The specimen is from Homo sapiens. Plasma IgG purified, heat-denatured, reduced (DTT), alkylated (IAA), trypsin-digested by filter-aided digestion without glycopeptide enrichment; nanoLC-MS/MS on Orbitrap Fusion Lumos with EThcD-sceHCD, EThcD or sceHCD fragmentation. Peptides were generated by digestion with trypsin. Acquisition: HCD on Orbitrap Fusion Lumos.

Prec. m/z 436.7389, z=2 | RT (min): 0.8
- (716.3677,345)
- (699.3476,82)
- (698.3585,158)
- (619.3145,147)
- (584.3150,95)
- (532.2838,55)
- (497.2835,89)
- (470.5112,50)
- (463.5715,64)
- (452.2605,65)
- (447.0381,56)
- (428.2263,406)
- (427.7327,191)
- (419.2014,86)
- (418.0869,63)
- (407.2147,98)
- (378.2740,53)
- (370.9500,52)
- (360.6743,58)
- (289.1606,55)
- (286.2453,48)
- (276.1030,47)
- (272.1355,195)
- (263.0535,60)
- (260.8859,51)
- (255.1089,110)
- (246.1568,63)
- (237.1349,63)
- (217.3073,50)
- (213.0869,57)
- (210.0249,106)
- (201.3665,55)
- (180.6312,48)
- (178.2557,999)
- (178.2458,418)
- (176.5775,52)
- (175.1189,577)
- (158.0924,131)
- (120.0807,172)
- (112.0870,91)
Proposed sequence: RPSGVSNR (prob. 0.99)
Matched intensity: 47%; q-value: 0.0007; Measured neutral mass: 871.463 Da
Labelled peaks: y1+ (175.12) | y2+ (289.16) | y5+ (532.28) | y6+ (619.31) | y7+ (716.37) | b5+ (497.28) | b6+ (584.32) | b7+ (698.36) | y1-NH3+ (158.09) | y2-NH3+ (272.14) | y7-NH3+ (699.35) | b2-NH3+ (237.13) | prec-H2O++ (427.73) | prec-NH3++ (428.23) | imm. R-NH3 (112.09)